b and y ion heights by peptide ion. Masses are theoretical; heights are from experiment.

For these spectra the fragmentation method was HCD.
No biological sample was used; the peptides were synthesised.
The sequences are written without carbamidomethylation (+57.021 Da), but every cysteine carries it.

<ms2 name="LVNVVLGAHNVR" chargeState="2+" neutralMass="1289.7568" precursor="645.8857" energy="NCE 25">
<MZ>175.119 213.160 274.187 327.203 383.720 388.230 426.271 433.254 482.788 525.289 525.340 539.809 589.344 596.326 638.424 653.348 695.445 766.432 865.500 903.541 964.569 1017.584 1078.612 1116.652</MZ>
<abundance>58 183 22 415 14 65 529 60 39 153 281 618 87 121 140 1000 40 806 630 23 110 11 199 23</abundance>
<ion>"y_1" "b_2" "y_2" "b_3" "y_7^2" "y_3" "b_4" "y_8^2" "y_9^2" "y_4" "b_5" "y_10^2" "y_11^2" "y_5" "b_6" "y_6" "b_7" "y_7" "y_8" "b_9" "y_9" "b_10" "y_10" "b_11"</ion>
</ms2>

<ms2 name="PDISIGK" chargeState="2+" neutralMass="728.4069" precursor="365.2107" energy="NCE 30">
<MZ>147.113 204.134 213.087 317.218 326.171 404.250 413.203 517.334 632.361</MZ>
<abundance>528 889 766 323 123 428 248 453 1000</abundance>
<ion>"y_1" "y_2" "b_2" "y_3" "b_3" "y_4" "b_4" "y_5" "y_6"</ion>
</ms2>

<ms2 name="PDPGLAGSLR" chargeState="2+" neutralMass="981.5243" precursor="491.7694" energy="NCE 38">
<MZ>175.119 213.087 288.203 367.161 375.235 385.730 432.257 503.294 616.378 673.399 770.452 885.479</MZ>
<abundance>193 346 24 20 26 307 296 550 281 715 1000 75</abundance>
<ion>"y_1" "b_2" "y_2" "b_4" "y_3" "y_8^2" "y_4" "y_5" "y_6" "y_7" "y_8" "y_9"</ion>
</ms2>